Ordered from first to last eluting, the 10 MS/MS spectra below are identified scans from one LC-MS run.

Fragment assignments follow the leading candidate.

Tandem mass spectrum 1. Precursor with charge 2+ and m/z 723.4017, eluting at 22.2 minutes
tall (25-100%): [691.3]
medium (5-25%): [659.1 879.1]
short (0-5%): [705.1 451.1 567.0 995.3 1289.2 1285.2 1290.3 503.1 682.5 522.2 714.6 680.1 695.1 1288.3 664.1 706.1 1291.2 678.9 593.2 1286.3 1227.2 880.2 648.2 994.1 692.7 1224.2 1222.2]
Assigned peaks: y1 +K(tmtpro) 451.1 | y2 +A 522.2 | y3 +A 593.2 | b2 +(tmtpro)-M(ox)D 567.0 | b7 995.3
Ranking:
- (tmtpro)-M(ox)DAQSAAK(tmtpro) (prob. 90%)
Modifications: a TMTpro tag on the N-terminus, oxidation on M1 and a TMTpro tag on K8; Calculated mass: 1444.7841 Da; Neutral mass: 1444.789 Da

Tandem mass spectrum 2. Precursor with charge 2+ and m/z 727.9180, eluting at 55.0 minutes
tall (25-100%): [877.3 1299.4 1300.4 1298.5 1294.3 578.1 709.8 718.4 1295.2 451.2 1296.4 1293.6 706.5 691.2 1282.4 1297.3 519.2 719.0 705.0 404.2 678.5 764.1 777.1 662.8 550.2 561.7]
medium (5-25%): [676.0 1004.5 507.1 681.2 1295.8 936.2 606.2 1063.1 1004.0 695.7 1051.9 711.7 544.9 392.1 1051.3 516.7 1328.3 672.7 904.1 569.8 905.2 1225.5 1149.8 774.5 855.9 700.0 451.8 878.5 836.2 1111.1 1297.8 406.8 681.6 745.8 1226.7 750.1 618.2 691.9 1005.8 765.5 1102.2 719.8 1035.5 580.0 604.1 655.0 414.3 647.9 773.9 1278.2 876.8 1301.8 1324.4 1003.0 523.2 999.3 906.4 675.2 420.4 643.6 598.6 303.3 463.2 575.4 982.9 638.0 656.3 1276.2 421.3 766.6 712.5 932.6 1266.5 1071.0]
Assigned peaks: y1 +K(tmtpro) 451.2 | y2 +V 550.2 | y3 +Q 678.5 | y6 +DEE 1051.3 | b1 +(tmtpro)-V 404.2 | b2 +D 519.2 | b6 1004.5 | prec-18^2+ 719.0
Ranking:
- (tmtpro)-VDEEQVK(tmtpro) (prob. 90%)
Modifications: a TMTpro tag on the N-terminus and a TMTpro tag on K7; Calculated mass: 1453.8274 Da; Neutral mass: 1453.821 Da

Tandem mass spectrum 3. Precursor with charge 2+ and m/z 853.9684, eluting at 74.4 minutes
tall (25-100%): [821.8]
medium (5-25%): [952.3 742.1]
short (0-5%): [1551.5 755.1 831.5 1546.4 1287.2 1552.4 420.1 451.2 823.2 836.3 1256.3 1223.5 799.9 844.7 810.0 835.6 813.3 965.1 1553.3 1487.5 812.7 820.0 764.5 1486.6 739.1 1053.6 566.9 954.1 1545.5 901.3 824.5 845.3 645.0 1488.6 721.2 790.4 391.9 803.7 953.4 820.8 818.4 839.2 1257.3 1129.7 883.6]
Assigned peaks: y1 +K(tmtpro) 451.2 | y3 +YQ 742.1 | y5 +PL 952.3 | y8 +M(ox)ST 1287.2 | b1 +(tmtpro)-D 420.1 | b4 +M(ox)ST 755.1 | b8 1256.3 | y5 M+1 953.4 | b8 M+1 1257.3
Ranking:
- (tmtpro)-DM(ox)STPLYQK(tmtpro) (prob. 90%)
Modifications: a TMTpro tag on the N-terminus, oxidation on M2 and a TMTpro tag on K9; Calculated mass: 1705.9206 Da; Neutral mass: 1705.922 Da

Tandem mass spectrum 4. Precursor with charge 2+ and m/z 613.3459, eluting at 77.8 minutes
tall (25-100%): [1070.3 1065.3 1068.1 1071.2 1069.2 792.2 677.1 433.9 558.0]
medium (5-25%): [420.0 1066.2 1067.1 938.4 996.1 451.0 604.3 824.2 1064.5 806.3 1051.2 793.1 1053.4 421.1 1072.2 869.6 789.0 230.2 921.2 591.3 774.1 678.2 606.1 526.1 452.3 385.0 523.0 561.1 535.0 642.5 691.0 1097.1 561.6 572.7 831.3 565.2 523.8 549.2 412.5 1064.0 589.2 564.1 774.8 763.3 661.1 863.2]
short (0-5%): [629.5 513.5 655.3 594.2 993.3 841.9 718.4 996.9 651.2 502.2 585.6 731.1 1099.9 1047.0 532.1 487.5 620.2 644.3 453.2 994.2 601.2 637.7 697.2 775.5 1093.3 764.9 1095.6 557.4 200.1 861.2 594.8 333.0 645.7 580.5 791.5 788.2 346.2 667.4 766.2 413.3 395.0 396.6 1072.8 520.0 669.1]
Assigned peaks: y5 620.2 | y7 +TA 792.2 | b1 +(tmtpro)-E 433.9 | b2 +T 535.0 | b3 +A 606.1 | b4 +A 677.1 | b5 +F 824.2 | b6 +N 938.4 | b7 +L 1051.2 | y3-17 385.0 | y4-17 532.1 | b5-18 806.3 | b6-17 921.2 | prec-18^2+ 604.3 | b4 M+1 678.2 | y7 M+1 793.1
Ranking:
- (tmtpro)-ETAAFNLR (prob. 99%)
Modifications: a TMTpro tag on the N-terminus; Calculated mass: 1224.6787 Da; Neutral mass: 1224.677 Da

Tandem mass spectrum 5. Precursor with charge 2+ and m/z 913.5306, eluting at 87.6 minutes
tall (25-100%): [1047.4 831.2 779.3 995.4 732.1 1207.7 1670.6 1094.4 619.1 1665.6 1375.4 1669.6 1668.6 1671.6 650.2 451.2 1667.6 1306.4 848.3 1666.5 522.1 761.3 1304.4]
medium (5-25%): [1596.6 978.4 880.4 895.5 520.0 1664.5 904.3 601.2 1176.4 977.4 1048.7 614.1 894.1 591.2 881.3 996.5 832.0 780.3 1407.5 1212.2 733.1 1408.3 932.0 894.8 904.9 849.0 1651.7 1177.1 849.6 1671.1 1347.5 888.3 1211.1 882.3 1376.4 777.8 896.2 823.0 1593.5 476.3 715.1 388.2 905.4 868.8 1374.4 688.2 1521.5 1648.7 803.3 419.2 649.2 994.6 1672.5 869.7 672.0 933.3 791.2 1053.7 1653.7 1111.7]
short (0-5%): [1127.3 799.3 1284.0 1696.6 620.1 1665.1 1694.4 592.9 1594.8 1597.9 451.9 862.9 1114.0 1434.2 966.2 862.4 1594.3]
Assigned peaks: y1 +K(tmtpro) 451.2 | y2 +A 522.1 | y4 +GA 650.2 | y5 +E 779.3 | y6 +D 894.1 | y7 +T 995.4 | y8 +V 1094.4 | y9 +L 1207.7 | y10 +V 1306.4 | y11 +T 1407.5 | b1 +(tmtpro)-N 419.2 | b2 +T 520.0 | b3 +V 619.1 | b4 +L 732.1 | b5 +V 831.2 | b7 +TD 1047.4 | b8 +E 1176.4 | b10 +GA 1304.4 | b11 +A 1375.4 | y5-18 761.3 | y7-18 977.4 | b3-18 601.2 | b4-17 715.1 | a3 591.2 | a5 803.3 | a11 1347.5 | prec-18^2+ 904.3 | b3 M+1 620.1 | b4 M+1 733.1 | y5 M+1 780.3 | b5 M+1 832.0 | y7 M+1 996.5 | b11 M+1 1376.4
Ranking:
- (tmtpro)-NTVLVTDEGAAK(tmtpro) (prob. 99%)
Modifications: a TMTpro tag on the N-terminus and a TMTpro tag on K12; Calculated mass: 1825.0442 Da; Neutral mass: 1825.047 Da

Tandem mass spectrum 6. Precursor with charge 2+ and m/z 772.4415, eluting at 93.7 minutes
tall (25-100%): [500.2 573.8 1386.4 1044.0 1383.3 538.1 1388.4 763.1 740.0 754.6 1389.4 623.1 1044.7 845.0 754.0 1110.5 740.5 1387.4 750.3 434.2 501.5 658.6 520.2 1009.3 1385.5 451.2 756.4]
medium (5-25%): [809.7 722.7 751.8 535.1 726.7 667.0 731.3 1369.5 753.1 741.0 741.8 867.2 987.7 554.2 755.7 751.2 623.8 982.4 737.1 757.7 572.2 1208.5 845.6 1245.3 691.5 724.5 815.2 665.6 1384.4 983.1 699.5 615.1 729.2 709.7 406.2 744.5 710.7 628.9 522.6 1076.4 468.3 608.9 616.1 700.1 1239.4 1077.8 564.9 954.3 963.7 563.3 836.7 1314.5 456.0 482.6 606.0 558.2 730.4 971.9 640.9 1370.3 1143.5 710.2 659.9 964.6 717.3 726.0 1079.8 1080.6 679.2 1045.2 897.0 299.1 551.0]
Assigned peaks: y4 500.2 | y5 +D 615.1 | y7 +SI 815.2 | y9 +GH 1009.3 | y10 +T 1110.5 | b1 +(tmtpro)-E 434.2 | b2 +T 535.1 | b4 +GH 729.2 | b8 1143.5 | b10 +LL 1369.5 | y5-18^2+ 299.1 | a1 406.2 | prec-18^2+ 763.1 | b10 M+1 1370.3
Ranking:
- (tmtpro)-ETGHSIDVLLR (prob. 98%)
Modifications: a TMTpro tag on the N-terminus; Calculated mass: 1542.8690 Da; Neutral mass: 1542.868 Da

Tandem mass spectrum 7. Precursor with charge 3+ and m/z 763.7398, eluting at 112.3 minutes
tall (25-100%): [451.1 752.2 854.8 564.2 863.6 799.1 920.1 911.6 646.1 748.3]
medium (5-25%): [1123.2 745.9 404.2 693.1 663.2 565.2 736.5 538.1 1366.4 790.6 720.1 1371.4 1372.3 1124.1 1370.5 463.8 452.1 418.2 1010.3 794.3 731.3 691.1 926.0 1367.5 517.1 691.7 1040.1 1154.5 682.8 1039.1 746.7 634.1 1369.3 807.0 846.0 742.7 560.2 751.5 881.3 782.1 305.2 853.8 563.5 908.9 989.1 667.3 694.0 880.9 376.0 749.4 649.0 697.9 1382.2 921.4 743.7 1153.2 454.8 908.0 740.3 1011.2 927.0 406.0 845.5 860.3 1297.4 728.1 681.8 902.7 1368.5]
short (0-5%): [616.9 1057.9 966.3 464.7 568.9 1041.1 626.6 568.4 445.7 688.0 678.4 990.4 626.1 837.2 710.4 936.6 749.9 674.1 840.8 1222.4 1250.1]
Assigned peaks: y1 +K(tmtpro) 451.1 | y2 +L 564.2 | y3 +E 693.1 | y4 +T 794.3 | y13^2+ 936.6 | b1 +(tmtpro)-I 418.2 | b5^2+ 463.8 | b8^2+ +INN 634.1 | b9^2+ +N 691.1 | b10^2+ +N 748.3 | b11^2+ +T 799.1 | b12^2+ +E 863.6 | b13^2+ +L 920.1 | y1 M+1 452.1 | y2 M+1 565.2 | y3 M+1 694.0
Ranking:
- (tmtpro)-IDM(ox)VM(ox)INNNNTELK(tmtpro) (prob. 99%)
Modifications: a TMTpro tag on the N-terminus, oxidation on M3, oxidation on M5 and a TMTpro tag on K14; Calculated mass: 2288.2001 Da; Neutral mass: 2288.198 Da

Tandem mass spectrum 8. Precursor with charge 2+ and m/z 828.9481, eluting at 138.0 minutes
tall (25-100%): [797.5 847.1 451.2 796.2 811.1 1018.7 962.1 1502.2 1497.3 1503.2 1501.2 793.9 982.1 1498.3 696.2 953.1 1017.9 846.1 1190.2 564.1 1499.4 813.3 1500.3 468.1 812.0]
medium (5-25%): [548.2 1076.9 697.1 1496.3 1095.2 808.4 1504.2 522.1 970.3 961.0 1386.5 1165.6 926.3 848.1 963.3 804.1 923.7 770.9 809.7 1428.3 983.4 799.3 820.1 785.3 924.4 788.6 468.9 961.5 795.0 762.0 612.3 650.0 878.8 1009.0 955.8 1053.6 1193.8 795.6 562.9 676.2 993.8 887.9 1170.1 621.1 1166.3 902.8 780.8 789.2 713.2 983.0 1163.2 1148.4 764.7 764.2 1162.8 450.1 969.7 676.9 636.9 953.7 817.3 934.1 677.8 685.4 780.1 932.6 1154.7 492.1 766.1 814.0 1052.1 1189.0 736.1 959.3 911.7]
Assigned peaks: y4 492.1 | y6 +LA 676.2 | y8 +AV 846.1 | b1 +(tmtpro)-Y 468.1 | b3 +LD 696.2 | b4 +D 811.1 | b8 1165.6 | b1 M+1 468.9 | b4 M+1 812.0
Ranking:
- (tmtpro)-YLDDAVLAGYPR (prob. 90%)
Modifications: a TMTpro tag on the N-terminus; Calculated mass: 1655.8844 Da; Neutral mass: 1655.882 Da

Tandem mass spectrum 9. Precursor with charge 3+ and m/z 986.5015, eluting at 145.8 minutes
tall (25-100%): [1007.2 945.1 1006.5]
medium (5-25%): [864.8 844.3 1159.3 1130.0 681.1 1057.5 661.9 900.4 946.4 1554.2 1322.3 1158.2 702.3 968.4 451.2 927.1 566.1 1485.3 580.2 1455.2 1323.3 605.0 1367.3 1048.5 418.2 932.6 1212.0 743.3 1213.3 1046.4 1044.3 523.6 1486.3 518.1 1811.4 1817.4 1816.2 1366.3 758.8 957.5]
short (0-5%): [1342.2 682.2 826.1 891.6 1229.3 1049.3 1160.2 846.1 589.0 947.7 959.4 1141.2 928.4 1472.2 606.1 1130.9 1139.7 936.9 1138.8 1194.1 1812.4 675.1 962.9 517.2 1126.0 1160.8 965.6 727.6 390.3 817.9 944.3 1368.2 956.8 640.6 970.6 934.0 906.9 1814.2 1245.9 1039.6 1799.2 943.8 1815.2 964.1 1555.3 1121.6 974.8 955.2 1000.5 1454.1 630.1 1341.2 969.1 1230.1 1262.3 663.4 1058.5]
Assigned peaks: y1 +K(tmtpro) 451.2 | y2 +D 566.1 | y3 +D 681.1 | y4 +Y 844.3 | y5 +T 945.1 | y6 +V 1044.3 | y7 +N 1158.2 | y8 +A 1229.3 | b2 +(tmtpro)-NV 518.1 | b3 +A 589.0 | b4 +I 702.3 | b8 1046.4 | b9 +L 1159.3 | b10 +Y 1322.3 | b10^2+ 661.9 | b11 +Y 1485.3 | b13^2+ +NE 864.8 | b14^2+ +A 900.4 | b16^2+ +NV 1007.2 | b17^2+ +T 1057.5 | y5-18 927.1 | b18-18^2+ 1130.0 | b9^2+ or y7^2+ 580.2 | y3 M+1 682.2 | b9 M+1 1160.2 | y8 M+1 1230.1 | b10 M+1 1323.3 | b11 M+1 1486.3
Ranking:
- (tmtpro)-NVAIGSEALYYNEANVTYDDK(tmtpro) (prob. 99%)
Modifications: a TMTpro tag on the N-terminus and a TMTpro tag on K21; Calculated mass: 2956.4951 Da; Neutral mass: 2956.483 Da

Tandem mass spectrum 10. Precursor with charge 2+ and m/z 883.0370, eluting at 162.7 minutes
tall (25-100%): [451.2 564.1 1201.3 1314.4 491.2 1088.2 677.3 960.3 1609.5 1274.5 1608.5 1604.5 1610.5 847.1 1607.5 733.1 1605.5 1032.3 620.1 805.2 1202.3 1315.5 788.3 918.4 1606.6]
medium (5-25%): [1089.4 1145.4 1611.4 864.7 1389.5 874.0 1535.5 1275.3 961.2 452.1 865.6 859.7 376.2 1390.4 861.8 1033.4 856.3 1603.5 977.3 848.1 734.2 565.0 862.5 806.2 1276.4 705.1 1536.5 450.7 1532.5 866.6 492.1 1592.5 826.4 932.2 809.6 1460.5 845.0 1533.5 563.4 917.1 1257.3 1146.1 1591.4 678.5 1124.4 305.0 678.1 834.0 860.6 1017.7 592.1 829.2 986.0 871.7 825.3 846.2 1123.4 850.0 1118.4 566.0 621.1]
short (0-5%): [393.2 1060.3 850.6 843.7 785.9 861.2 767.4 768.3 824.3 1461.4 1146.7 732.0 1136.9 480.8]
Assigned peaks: y1 +K(tmtpro) 451.2 | y2 +L 564.1 | y3 +I 677.3 | y4 +Q 805.2 | y5 +L 918.4 | y6 +N 1032.3 | y7 +L 1145.4 | y8 +E 1274.5 | y9 +D 1389.5 | b1 +(tmtpro)-A 376.2 | b2 +D 491.2 | b3 +E 620.1 | b4 +L 733.1 | b5 +N 847.1 | b6 +L 960.3 | b7 +Q 1088.2 | b8 +I 1201.3 | b9 +L 1314.4 | y4-17 788.3 | b5-18 829.2 | a3 592.1 | a4 705.1 | a6 932.2 | a7 1060.3 | prec-18^2+ 874.0 | y1 M+1 452.1 | b2 M+1 492.1 | y2 M+1 565.0 | b3 M+1 621.1 | y3 M+1 678.1 | b4 M+1 734.2 | y4 M+1 806.2 | b5 M+1 848.1 | b6 M+1 961.2 | y6 M+1 1033.4 | b7 M+1 1089.4 | b8 M+1 1202.3 | y8 M+1 1275.3 | b9 M+1 1315.5 | y9 M+1 1390.4
Ranking:
- (tmtpro)-ADELNLQILK(tmtpro) (prob. 99%)
Modifications: a TMTpro tag on the N-terminus and a TMTpro tag on K10; Calculated mass: 1764.0642 Da; Neutral mass: 1764.059 Da

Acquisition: Taxonomy: Bacillus phage SPO1. The study asks which proteins in Bacillus phage SPO1-infected cell lysate bind the bacterial immune signal 3′3′-cGAMP, as part of discovering the anti-CBASS protein Acb4. Lysates were incubated with buffer, 3′3′-cGAMP or 3′3′-cGG, heated across a temperature gradient, and the soluble proteins were compared by TMT-multiplexed proteome integral solubility alteration (PISA) proteomics. Experimental condition: material: phage-infected cell lysate; extract: soluble protein after heat treatment (PISA); multiplexed conditions: buffer control, 3′3′-cGAMP 200 µM, 3′3′-cGG 200 µM; heat gradient 48–58 °C. Protease for the digest: trypsin. Tandem mass spectra were obtained on Orbitrap Eclipse by means of CID fragmentation. MS2 resolution: low (0.5 m/z tolerance).